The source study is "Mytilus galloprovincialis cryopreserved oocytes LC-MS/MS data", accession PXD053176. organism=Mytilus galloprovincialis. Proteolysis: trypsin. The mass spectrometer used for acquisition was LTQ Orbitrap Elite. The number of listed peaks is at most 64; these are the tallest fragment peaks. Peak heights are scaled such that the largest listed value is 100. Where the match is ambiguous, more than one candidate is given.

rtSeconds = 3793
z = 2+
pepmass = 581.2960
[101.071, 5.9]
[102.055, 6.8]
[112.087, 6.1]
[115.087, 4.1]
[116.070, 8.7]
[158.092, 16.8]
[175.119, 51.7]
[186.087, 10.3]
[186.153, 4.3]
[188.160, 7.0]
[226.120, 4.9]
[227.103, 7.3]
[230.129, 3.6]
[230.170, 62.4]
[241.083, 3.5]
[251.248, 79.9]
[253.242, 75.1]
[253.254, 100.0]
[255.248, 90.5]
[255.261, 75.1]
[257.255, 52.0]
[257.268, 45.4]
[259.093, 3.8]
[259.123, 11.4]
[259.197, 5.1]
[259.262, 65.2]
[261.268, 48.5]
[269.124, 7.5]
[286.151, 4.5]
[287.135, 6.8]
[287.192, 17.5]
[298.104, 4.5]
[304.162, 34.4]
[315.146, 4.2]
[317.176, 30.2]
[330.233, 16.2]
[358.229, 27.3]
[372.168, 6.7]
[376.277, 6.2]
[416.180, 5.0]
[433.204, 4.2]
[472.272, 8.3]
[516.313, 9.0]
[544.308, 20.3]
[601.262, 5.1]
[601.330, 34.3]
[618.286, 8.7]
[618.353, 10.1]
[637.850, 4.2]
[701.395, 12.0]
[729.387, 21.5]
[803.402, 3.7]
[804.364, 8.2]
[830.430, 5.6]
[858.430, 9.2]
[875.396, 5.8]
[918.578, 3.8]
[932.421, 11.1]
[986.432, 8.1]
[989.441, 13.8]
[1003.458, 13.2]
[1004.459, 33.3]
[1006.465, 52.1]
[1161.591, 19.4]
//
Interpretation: (+229.16)-GAWGQEER [99%]
Precursor mass error: -0.2 ppm; Explained intensity: 33%; Bond coverage: 7 of 7; Order not shown by the fragments: none
Assignments: 101.071 immonium Q; 102.055 immonium E; 112.087 immonium R-NH3; 158.092 y1-NH3; 175.119 y1; 230.170 cleaved tag; 259.197 a1; 286.151 y2-H2O; 287.135 y2-NH3; 287.192 b1; 304.162 y2; 315.146 internal AWG; 330.233 a2; 358.229 b2; 372.168 internal WGQ; 416.180 y3-NH3; 433.204 y3; 516.313 a3; 544.308 b3; 601.262 y5-NH3; 601.330 b4; 618.286 y5; 701.395 a5; 729.387 b5; 804.364 y6; 830.430 a6; 858.430 b6; 875.396 y7; 1161.591 precursor